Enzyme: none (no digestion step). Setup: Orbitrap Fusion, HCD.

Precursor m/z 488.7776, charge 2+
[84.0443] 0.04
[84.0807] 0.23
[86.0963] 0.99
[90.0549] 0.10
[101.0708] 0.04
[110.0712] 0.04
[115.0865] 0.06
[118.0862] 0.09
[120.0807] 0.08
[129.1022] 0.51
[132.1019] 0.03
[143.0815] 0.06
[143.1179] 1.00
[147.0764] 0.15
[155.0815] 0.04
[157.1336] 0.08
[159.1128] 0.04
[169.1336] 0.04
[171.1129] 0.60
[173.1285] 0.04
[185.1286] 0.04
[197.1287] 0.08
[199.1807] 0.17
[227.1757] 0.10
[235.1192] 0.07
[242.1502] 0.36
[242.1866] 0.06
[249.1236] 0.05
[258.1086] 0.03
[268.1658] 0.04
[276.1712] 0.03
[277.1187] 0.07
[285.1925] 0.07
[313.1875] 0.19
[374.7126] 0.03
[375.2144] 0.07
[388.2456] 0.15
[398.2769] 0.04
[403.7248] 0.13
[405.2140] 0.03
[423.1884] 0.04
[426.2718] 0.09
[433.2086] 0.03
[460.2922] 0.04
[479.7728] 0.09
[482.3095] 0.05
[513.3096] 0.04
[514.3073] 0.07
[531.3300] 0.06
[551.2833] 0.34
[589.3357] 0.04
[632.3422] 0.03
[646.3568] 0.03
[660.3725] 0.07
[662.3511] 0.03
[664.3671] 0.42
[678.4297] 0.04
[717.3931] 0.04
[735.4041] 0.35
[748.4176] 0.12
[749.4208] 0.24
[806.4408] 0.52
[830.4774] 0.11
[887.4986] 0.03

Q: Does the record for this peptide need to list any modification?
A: No reportable modification.

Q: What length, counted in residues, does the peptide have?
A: Its length is 10 residues.

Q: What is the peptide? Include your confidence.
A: GLAAIKFEGA 0.99

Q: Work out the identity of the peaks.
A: [(84.0443, "Imm-E-H2O"), (84.0807, "Imm-K-NH3"), (86.0963, "Imm-L/I"), (90.0549, "y1"), (115.0865, "int AA-CO"), (120.0807, "Imm-F"), (143.0815, "int AA"), (143.1179, "a2"), (147.0764, "y2"), (157.1336, "int LA-CO"), (171.1129, "b2"), (185.1286, "int LA"), (242.1502, "b3"), (242.1866, "int IK"), (249.1236, "int FE-CO"), (258.1086, "y3-H2O"), (276.1712, "int KF"), (277.1187, "int FE"), (285.1925, "a4"), (313.1875, "b4"), (398.2769, "a5"), (403.7248, "y8++"), (405.2140, "int KFE"), (423.1884, "y4"), (426.2718, "b5"), (460.2922, "int AIKF"), (479.7728, "precursor-H2O++"), (551.2833, "y5"), (646.3568, "y6-H2O"), (664.3671, "y6"), (717.3931, "y7-H2O"), (735.4041, "y7"), (806.4408, "y8"), (830.4774, "b8"), (887.4986, "b9")]